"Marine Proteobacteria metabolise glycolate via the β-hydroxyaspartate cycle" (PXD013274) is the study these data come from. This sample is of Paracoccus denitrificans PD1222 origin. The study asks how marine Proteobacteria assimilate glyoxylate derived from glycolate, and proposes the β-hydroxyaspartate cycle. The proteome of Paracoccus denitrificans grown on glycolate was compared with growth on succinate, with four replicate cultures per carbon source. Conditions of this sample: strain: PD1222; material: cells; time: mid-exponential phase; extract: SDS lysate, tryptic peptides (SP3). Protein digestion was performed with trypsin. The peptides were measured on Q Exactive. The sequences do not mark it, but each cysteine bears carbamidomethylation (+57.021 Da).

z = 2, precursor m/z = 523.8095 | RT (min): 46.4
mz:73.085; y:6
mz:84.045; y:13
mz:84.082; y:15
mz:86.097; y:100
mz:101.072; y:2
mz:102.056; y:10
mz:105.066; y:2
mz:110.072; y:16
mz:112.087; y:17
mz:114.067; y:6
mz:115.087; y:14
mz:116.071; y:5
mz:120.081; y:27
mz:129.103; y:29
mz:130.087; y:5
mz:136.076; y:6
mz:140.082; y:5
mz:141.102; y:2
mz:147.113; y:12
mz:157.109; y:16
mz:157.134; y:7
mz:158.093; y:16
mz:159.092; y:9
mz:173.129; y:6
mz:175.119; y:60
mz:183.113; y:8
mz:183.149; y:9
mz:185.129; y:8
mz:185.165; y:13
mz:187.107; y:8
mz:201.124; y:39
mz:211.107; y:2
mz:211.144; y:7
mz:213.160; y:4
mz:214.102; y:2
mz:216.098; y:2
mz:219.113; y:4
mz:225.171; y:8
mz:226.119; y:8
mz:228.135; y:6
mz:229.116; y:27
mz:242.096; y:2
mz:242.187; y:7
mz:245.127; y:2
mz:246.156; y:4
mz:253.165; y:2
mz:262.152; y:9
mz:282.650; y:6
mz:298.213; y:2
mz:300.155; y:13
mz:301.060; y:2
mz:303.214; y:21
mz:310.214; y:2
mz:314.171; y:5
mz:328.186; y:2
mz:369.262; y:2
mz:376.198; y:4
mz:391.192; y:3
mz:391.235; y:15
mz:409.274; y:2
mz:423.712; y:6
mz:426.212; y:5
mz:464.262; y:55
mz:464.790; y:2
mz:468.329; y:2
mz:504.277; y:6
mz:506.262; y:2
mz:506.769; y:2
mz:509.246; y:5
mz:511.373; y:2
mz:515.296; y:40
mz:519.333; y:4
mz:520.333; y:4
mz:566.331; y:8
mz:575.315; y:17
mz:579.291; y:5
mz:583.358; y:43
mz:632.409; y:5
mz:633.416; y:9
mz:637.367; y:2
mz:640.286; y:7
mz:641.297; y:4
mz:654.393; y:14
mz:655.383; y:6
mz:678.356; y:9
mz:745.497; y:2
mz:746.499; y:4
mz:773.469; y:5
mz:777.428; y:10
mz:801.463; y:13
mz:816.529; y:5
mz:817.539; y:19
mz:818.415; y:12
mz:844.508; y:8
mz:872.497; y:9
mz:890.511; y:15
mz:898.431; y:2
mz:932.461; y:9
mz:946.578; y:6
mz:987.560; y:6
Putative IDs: {"RLVVDAFAR": "99%"}
PTMs: none | Elemental formula: C47H79N15O12 | Precursor mass error: +1.1 ppm | Matched intensity: 49% | Source protein: Protease FtsH subunit HflC (Pden_3671, A1B894) | Observed mass: 1045.604 Da
Ion assignments:
* 86.10 = imm(L/I)
* 112.09 = imm(R-NH3)
* 120.08 = imm(F)
* 157.11 = y1-H2O
* 158.09 = y1-NH3
* 175.12 = y1
* 185.17 = int(LV-CO)
* 213.16 = int(LV)
* 219.11 = int(AF)
* 246.16 = y2
* 253.17 = b2-NH3
* 314.17 = int(VVD)
* 369.26 = b3
* 376.20 = y3-NH3
* 464.26 = y4
* 468.33 = b4
* 515.30 = precursor-NH3 2+
* 566.33 = b5-NH3
* 579.29 = y5
* 583.36 = b5
* 637.37 = b6-NH3
* 654.39 = b6
* 678.36 = y6
* 773.47 = a7
* 777.43 = y7
* 801.46 = b7
* 844.51 = a8
* 872.50 = b8
* 890.51 = y8
Probably co-isolated: VEAIIKPFK (2+, m/z 522.83): y1 147.11, b3 300.16, y3 391.24, y4 519.33, y6 745.50